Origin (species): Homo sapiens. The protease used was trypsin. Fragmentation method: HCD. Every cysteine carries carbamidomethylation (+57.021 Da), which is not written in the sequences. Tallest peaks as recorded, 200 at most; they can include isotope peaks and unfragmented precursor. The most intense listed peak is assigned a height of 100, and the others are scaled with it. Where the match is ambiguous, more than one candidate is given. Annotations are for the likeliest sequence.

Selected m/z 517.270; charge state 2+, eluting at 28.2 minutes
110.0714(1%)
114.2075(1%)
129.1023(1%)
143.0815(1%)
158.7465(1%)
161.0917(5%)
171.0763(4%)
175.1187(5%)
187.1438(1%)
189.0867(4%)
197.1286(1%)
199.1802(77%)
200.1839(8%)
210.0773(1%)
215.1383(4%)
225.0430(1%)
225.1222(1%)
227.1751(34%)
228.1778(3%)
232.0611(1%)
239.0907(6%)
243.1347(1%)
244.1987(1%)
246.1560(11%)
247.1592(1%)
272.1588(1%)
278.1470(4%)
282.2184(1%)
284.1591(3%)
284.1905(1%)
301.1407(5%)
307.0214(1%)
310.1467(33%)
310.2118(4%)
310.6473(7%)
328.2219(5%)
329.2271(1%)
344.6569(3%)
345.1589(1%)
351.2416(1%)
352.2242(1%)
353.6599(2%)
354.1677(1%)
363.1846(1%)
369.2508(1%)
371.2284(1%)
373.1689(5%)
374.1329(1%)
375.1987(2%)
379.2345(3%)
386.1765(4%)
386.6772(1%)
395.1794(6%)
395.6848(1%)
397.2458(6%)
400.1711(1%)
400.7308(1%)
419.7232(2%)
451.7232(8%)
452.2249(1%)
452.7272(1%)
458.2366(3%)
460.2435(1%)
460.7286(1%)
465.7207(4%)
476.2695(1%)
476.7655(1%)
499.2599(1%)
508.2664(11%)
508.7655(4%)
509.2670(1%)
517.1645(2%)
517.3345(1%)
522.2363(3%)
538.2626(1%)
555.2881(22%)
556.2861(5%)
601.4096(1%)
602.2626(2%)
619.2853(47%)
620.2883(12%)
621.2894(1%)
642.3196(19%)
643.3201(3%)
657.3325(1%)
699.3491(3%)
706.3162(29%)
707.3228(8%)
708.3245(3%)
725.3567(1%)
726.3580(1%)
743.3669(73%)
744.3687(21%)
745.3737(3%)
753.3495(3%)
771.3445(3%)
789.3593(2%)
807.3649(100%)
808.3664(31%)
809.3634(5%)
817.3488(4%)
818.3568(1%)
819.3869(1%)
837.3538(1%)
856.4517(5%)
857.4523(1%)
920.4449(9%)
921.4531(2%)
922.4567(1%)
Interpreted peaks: y1 (175.12) | y2 (246.16) | y3 (375.20) | y4 (522.24) | y5 (619.29) | y5++ (310.15) | y6 (706.32) | y6++ (353.66) | y7 (807.36) | y8 (920.44) | y8++ (460.73) | b2 (227.18) | b3 (328.22) | y4-CH4SO (458.24) | y5-CH4SO (555.29) | y5-NH3 (602.26) | y5-CH4SO++ (278.15) | y5-H2O++ (301.14) | y6-CH4SO (642.32) | y6-H2O++ (344.66) | y7-CH4SO (743.37) | y7-H2O (789.36) | y7-H2O++ (395.18) | y8-CH4SO (856.45) | y8-H2O++ (451.72) | b3-H2O (310.21) | b4-H2O (397.25) | a2 (199.18) | p-H2O++ (508.27) | internal TS-CO (161.09) | internal TS-H2O (171.08) | internal LT-CO (187.14) | internal TS (189.09) | internal LT-H2O (197.13) | internal LT (215.14) | a2 isotope (200.18) | b2 isotope (228.18) | y2 isotope (247.16) | y5++ isotope (310.65) | b3 isotope (329.23) | y6-H2O++ isotope (345.16) | y7-H2O++ isotope (395.68) | y8-H2O++ isotope (452.22) | y8-H2O++ 2nd isotope (452.73) | p-H2O++ isotope (508.77) | p-H2O++ 2nd isotope (509.27) | y5-CH4SO isotope (556.29) | y5 isotope (620.29) | y5 2nd isotope (621.29) | y6-CH4SO isotope (643.32) | y6 isotope (707.32) | y6 2nd isotope (708.32) | y7-CH4SO isotope (744.37) | y7-CH4SO 2nd isotope (745.37) | y7 isotope (808.37) | y7 2nd isotope (809.36) | y8-CH4SO isotope (857.45) | y8 isotope (921.45) | y8 2nd isotope (922.46)
Putative peptide: LLTSPM[Oxidation]EAR
Estimated confidence: 0.99
Also possible: none close
PTMs: oxidation on M6
Chemical formula: C43H76N12O15S
Theoretical neutral mass: 1032.5274 Da
Backbone bonds with an ion: 8 of 8
Residues whose order the peaks leave open: none